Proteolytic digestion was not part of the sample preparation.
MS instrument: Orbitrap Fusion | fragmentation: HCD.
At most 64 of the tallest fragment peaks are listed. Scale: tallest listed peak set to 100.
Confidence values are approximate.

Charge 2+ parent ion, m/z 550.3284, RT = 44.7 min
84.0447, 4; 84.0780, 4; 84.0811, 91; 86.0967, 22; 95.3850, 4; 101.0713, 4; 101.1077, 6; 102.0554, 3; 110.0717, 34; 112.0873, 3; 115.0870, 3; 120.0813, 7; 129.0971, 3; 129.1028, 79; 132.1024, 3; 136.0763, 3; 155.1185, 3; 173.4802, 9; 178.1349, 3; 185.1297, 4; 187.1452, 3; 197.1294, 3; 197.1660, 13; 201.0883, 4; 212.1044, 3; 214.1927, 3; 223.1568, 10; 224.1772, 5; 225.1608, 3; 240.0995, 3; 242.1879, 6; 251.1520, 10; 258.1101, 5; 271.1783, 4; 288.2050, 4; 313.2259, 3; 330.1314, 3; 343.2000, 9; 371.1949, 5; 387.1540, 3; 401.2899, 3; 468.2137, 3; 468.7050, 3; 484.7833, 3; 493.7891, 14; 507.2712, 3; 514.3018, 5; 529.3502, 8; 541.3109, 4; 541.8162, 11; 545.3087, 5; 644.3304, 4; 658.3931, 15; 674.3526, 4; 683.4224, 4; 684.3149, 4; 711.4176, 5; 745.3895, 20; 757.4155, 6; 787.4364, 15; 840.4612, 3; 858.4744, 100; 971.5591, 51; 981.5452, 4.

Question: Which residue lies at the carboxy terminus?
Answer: Leucine or isoleucine, L/I.

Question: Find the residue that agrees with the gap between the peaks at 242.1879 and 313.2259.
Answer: With a residue mass of 71.0371, alanine (A) matches the gap of 71.0380.

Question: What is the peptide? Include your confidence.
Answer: KLAEEQLRI
Match probability: 99%

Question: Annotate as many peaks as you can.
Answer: 84.0447 is immonium E-H2O; 84.0811 is immonium K-NH3; 86.0967 is immonium L/I; 101.0713 is immonium Q; 101.1077 is a1; 102.0554 is immonium E; 112.0873 is immonium R-NH3; 132.1024 is y1; 214.1927 is a2; 224.1772 is b2-H2O; 225.1608 is b2-NH3; 242.1879 is b2; 271.1783 is y2-NH3; 288.2050 is y2; 313.2259 is b3; 330.1314 is internal-AEE; 371.1949 is internal-EQL; 387.1540 is internal-EEQ; 401.2899 is y3; 484.7833 is b8²⁺; 529.3502 is y4; 541.8162 is precursor-NH3²⁺; 658.3931 is y5; 787.4364 is y6; 840.4612 is y7-H2O; 858.4744 is y7; 971.5591 is y8

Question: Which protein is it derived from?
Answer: Arginine and glutamate-rich protein 1 (ARGLU1, Q9NWB6), residues 218 to 226.

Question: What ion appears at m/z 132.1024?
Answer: mz=132.1024; ion=y1; description=the last residue (I), charge 1+

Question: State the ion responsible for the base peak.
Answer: The annotation at m/z 858.4744 is y7, which stands for the last 7 residues (AEEQLRI), charge 1+.